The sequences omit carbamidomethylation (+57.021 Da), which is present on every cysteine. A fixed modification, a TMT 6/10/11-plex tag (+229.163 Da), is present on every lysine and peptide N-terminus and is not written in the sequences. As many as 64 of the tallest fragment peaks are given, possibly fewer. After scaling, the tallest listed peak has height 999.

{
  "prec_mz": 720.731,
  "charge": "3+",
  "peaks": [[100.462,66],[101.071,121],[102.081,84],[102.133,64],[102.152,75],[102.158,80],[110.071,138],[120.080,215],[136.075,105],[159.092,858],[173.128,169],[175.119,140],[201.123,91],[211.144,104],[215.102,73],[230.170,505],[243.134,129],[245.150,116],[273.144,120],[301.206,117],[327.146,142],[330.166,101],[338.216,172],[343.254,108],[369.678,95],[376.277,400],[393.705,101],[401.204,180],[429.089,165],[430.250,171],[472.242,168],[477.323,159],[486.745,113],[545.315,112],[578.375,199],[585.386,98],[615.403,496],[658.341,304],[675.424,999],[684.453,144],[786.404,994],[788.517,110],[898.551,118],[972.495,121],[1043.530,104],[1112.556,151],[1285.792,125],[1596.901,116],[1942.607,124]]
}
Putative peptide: AEPMQWASLELPTTK (prob. 0.99)
Modified residues: only the fixed ones; Intensity explained: 64%; Backbone bonds with an ion: 11 of 14; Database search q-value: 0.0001; Protein: Cysteine and histidine-rich domain-containing protein 1 (Chordc1, D4A4T9); Residues: 307-321
Annotated peaks: 101.071 Imm-Q, 159.092 Imm-W, 173.128 internal SL-CO, 201.123 internal SL, 211.144 internal LP, 230.170 intact tag, 243.134 internal LE, 301.206 b1, 330.166 internal SLE, 338.216 y4++, 376.277 y1, 401.204 internal ASLE, 430.250 b2, 477.323 y2, 578.375 y3, 658.341 b4, 675.424 y4, 786.404 b5, 788.517 y5, 972.495 b6, 1043.530 b7, 1112.556 b8-H2O

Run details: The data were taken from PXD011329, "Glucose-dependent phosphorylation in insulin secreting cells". Species sampled: Rattus norvegicus. The sample: strain: INS-1E; material: cell lysate; medium: Krebs-Ringer bicarbonate HEPES buffer; multiplexed conditions: high glucose 16.7 mM and low glucose 2.5 mM at 5, 30 and 60 min. Protein digestion was performed with trypsin. MS/MS acquired on LTQ Orbitrap Elite.